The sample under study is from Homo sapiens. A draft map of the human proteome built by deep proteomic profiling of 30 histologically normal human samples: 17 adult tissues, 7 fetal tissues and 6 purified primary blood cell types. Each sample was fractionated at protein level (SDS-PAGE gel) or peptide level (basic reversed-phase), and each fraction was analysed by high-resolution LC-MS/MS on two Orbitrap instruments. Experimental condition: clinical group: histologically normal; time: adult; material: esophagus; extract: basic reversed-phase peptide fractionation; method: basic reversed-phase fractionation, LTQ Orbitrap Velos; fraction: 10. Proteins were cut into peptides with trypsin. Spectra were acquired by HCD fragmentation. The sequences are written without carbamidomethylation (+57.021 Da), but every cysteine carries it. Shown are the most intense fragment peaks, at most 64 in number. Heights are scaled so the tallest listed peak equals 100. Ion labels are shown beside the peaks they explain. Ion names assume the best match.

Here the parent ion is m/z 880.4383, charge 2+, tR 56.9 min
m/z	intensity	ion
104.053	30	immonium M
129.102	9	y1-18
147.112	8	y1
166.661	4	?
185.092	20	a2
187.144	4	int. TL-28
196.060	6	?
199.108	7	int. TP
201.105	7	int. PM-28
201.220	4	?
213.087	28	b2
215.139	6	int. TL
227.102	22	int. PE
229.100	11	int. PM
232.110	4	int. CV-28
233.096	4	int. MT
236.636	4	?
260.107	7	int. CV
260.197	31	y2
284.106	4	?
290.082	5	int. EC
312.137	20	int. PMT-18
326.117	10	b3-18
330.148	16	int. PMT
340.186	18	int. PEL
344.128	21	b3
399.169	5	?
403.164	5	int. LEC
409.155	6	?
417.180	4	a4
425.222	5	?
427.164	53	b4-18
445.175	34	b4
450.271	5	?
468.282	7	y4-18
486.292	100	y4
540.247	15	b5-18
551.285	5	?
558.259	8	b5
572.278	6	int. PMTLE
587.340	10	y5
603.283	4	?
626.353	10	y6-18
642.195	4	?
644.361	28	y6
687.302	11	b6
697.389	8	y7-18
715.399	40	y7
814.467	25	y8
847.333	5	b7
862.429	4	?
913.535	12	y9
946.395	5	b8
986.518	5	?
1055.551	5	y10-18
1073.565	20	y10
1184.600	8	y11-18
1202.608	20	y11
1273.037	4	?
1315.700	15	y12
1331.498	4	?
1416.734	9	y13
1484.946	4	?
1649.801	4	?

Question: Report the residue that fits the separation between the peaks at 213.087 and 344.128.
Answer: Observed difference: 131.041. Matching residue: methionine (M). Residue mass: 131.040.

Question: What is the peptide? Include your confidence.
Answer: DPMTLECVVAGTPELK, confident, 99%

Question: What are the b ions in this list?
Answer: b2, b3, b4, b5, b6, b7 and b8.

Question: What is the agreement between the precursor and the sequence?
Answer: The deviation from the calculated m/z of 880.4339 is +5.0 ppm.